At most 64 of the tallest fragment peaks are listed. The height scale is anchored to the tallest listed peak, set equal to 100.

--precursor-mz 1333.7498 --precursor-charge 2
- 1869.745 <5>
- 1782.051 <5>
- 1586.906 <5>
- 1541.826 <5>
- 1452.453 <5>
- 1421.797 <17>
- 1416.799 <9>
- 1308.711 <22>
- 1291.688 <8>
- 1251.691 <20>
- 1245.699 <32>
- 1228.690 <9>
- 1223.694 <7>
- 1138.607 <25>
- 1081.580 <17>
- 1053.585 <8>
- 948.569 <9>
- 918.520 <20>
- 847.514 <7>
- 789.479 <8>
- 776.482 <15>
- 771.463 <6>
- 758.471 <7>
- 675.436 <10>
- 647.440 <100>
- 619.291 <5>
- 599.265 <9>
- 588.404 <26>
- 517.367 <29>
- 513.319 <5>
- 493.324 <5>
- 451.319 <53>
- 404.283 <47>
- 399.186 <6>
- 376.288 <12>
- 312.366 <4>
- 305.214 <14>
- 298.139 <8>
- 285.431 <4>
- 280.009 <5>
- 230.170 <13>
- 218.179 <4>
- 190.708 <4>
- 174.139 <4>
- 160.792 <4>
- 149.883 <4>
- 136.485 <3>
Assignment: [TMTpro]-VLASNEYGIGLPAETAEPVK[TMTpro], confident, 99%
Chemical formula: C108[13C]14H198N24[15N]4O37; Monoisotopic mass: 2665.4824 Da; Explained intensity: 83%; Protein match: Titin (Ttn, A2ASS6); Location: 27061-27080; Taxon: Mus musculus
Assignments: 451.319 = y1, 647.440 = y3, 776.482 = y4, 847.514 = y5, 948.569 = y6, 1245.699 = y9, 404.283 = b1, 517.367 = b2, 588.404 = b3, 675.436 = b4, 789.479 = b5, 918.520 = b6, 1081.580 = b7, 1138.607 = b8, 1251.691 = b9, 1308.711 = b10, 1421.797 = b11, 758.471 = y4-H2O, 771.463 = b5-H2O, 1291.688 = b10-NH3, 376.288 = a1, 1053.585 = a7, 1223.694 = a9, 298.139 = internal PAE, 399.186 = internal PAET, 599.265 = internal PAETAE, 305.214 = cleaved tag

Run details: Taxon: Mus musculus. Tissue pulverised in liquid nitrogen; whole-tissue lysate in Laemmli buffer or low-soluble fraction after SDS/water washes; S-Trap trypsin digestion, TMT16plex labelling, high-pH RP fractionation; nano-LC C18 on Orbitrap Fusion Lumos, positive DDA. Recorded for this sample: strain: C57BL/6J; genotype: wild type; mixed in run: ages 6, 15, 24 and 30 months. Enzyme: trypsin. For these measurements the instrument was Orbitrap Fusion Lumos.